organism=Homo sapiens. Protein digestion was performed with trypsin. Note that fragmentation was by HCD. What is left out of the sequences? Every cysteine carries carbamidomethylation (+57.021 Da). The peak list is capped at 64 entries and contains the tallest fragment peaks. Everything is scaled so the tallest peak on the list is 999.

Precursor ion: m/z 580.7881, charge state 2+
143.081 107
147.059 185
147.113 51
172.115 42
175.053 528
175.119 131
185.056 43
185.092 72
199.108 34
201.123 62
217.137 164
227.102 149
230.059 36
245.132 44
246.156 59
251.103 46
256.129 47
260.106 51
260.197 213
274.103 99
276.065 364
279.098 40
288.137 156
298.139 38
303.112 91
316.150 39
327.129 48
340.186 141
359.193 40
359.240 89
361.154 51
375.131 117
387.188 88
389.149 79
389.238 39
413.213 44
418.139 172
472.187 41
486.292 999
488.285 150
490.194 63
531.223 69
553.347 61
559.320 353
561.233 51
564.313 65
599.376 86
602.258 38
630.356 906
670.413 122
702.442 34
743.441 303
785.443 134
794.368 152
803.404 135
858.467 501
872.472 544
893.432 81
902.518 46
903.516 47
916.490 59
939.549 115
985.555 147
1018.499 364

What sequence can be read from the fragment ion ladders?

The precursor is at m/z 580.7881, its charge is 2+, and its neutral mass is 1159.562 Da.

y ladder, starting at 19.018 for water plus a proton, read from the C-terminus:
y1 175.119: +156.101 = R
y2 246.156: +71.037 = A
y3 359.240: +113.084 = L/I
y4 488.285: +129.045 = E
y5 559.320: +71.035 = A
y6 630.356: +71.036 = A
y7 743.441: +113.085 = L/I
y8 858.467: +115.026 = D
y9 1018.499: +160.032 = C(+57.02)
Beyond the last y ion, up to the whole peptide (MH+): 142.07 = a gap consistent with A + A

b ions in order from the N-terminus, measured from a proton (1.007):
b? 143.081: +142.074 = a gap consistent with A + A
b? 303.112: +160.031 = C(+57.02)
b? 418.139: +115.027 = D
b? 531.223: +113.084 = L/I
b? 602.258: +71.035 = A

That gives (142.074 Da)CDLAAELAR; these steps do not settle the rest. Mass does not tell L from I, so L stands for either.

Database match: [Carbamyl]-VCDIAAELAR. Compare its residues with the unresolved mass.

Gap 142.074 -> [Carbamyl]-V (142.074)
Whole peptide: calculated 1159.566 Da, measured 1159.562.

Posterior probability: 99%
Peak identities: 175.119 (y1) | 246.156 (y2) | 359.240 (y3) | 488.285 (y4) | 559.320 (y5) | 630.356 (y6) | 743.441 (y7) | 858.467 (y8) | 1018.499 (y9) | 143.081 (b1) | 303.112 (b2) | 418.139 (b3) | 531.223 (b4) | 602.258 (b5) | 389.149 (int CDI)